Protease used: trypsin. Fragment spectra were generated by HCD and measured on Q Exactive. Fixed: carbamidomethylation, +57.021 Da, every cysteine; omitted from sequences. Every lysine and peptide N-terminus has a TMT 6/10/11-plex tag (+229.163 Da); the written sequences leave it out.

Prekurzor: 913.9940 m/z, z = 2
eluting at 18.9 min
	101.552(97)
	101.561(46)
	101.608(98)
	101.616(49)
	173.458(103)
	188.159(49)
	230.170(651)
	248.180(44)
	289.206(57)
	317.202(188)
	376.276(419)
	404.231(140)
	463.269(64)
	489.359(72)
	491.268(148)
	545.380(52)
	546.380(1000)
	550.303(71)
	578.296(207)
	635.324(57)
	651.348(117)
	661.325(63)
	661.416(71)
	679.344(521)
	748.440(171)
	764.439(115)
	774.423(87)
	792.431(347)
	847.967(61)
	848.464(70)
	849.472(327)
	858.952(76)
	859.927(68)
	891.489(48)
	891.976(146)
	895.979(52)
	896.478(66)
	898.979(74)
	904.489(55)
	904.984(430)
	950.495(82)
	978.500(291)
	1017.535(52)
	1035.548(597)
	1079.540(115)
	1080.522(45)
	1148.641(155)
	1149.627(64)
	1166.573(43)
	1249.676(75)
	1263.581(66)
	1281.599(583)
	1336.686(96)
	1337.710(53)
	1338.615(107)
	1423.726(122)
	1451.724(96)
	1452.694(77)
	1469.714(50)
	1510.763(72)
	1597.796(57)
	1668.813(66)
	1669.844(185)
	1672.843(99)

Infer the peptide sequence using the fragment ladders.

Charge 2+ and m/z 913.9940 put the neutral mass of the precursor at 1825.973 Da.

y ions in order from the C-terminus, measured from water plus a proton (19.018):
y1 376.276: +357.258 = K(+229.16)
y2 489.359: +113.083 = L/I
y3 546.380: +57.021 = G
y4 661.416: +115.036 = D
y5 748.440: +87.024 = S
y6 849.472: +101.032 = T
y? 1035.548: +186.076 = maybe W, or A + D, or E + G; order not shown
y? 1148.641: +113.093 = L/I
y? 1249.676: +101.035 = T
y? 1423.726: +174.050 = maybe S + S
y? 1510.763: +87.037 = S
Last y ion to MH+: 316.22 = S with the terminal +229.16

b series, N-terminal residue first, counted from a proton (1.007):
b1 317.202: +316.195 = S with the terminal +229.16
b2 404.231: +87.029 = S
b3 491.268: +87.037 = S
b4 578.296: +87.028 = S
b5 679.344: +101.048 = T
b6 792.431: +113.087 = L/I
b? 978.500: +186.069 = maybe W, or A + D, or E + G; order not shown
b? 1079.540: +101.040 = T
b? 1166.573: +87.033 = S
b? 1281.599: +115.026 = D
b? 1338.615: +57.016 = G
Remainder from the last b ion to MH+ minus water: 470.36 = maybe K(+229.16) + L/I; order not shown

Partial sequence: SSSSTL<gap 186.069>TSDGLK. Any L could be I.

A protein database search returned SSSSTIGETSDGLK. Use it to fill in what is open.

The gap of 186.069 is GE, calculated 186.064.
Its calculated mass is 1825.967 Da, and the precursor gives 1825.973.

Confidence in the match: high
Interpreted peaks: 230.17 is cleaved tag, 289.21 is a1, 317.20 is b1, 376.28 is y1, 404.23 is b2, 463.27 is a3, 489.36 is y2, 491.27 is b3, 546.38 is y3, 550.30 is a4, 578.30 is b4, 651.35 is a5, 661.33 is b5-H2O, 661.42 is y4, 679.34 is b5, 748.44 is y5, 764.44 is a6, 774.42 is b6-H2O, 792.43 is b6, 849.47 is y6, 904.98 is prec-H2O++, 950.50 is a8, 978.50 is b8, 1017.54 is y8-H2O, 1035.55 is y8, 1079.54 is b9, 1148.64 is y9, 1166.57 is b10, 1249.68 is y10, 1263.58 is b11-H2O, 1281.60 is b11, 1338.62 is b12, 1423.73 is y12, 1451.72 is b13, 1510.76 is y13